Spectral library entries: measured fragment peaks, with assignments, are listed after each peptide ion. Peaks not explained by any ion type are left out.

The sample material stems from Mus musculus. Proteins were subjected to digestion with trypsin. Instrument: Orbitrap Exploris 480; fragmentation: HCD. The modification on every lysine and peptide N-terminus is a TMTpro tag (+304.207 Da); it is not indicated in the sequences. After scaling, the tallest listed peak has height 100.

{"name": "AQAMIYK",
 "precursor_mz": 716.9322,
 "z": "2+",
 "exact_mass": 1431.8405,
 "peak_list": [[136.077,9,"immonium Y"],[305.216,44,"cleaved tag"],[348.259,23,"a(1)"],[376.254,62,"b(1)"],[451.323,62,"y(1)"],[476.321,9,"a(2)"],[504.314,49,"b(2)"],[547.357,13,"a(3)"],[575.351,68,"b(3)"],[614.388,70,"y(2)"],[678.399,16,"a(4)"],[706.393,100,"b(4)"],[727.472,29,"y(3)"],[791.482,12,"a(5)"],[819.477,62,"b(5)"],[858.515,23,"y(4)"],[929.550,22,"y(5)"],[982.543,22,"b(6)"],[1057.611,15,"y(6)"]]}
Confidence in the match: almost certain